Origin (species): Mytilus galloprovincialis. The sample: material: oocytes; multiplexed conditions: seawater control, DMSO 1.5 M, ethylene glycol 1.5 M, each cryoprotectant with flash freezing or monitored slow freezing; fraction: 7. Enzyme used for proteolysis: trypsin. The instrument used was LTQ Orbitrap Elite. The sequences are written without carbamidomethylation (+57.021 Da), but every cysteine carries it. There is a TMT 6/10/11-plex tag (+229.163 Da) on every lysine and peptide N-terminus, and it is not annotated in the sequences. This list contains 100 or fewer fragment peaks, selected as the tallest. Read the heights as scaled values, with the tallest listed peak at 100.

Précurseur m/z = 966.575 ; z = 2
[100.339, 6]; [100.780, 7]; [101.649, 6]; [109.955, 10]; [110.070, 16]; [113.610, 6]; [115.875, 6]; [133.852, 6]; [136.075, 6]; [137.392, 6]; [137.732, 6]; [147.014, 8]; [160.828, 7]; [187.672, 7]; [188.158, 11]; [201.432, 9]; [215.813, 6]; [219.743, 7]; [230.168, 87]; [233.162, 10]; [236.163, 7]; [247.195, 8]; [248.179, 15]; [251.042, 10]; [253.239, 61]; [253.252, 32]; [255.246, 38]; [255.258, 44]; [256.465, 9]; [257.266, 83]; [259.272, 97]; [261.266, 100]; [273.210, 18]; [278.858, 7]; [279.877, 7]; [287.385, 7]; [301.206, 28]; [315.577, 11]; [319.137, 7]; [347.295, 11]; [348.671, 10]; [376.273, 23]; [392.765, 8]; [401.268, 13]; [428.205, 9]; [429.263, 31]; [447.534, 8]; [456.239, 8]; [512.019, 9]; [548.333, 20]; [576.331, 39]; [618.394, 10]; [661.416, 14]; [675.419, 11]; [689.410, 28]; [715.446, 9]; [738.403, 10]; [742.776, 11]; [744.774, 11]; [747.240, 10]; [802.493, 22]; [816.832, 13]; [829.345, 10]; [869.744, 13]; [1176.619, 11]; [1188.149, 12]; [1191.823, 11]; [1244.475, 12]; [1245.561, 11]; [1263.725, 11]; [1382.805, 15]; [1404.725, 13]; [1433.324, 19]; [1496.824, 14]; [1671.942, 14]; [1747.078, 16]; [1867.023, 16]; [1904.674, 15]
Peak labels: y1 +K (376.273), y3 +IE (618.394), y4 +G (675.419), b1 +A (301.206), b2 +Q (429.263), b3 +F (576.331), b4 +L (689.410), b5 +L (802.493), a1 (273.210), a2 (401.268), a3 (548.333), a4 (661.416), tag ion (230.168)
Peptide call: AQFLLLDNLGIEK
Chance of being right: 99%
PTMs: only the fixed ones
Formula: C84[13C]8H152N18[15N]2O24
Share of listed intensity explained: 25%
Bond coverage: 8 of 12
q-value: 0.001
Protein match: Homoserine O-acetyltransferase (MGAL_10B025243, A0A8B6F3M6)
Position in protein: 224-236
Protein's organism: Mytilus galloprovincialis
Measured neutral mass: 1931.135 Da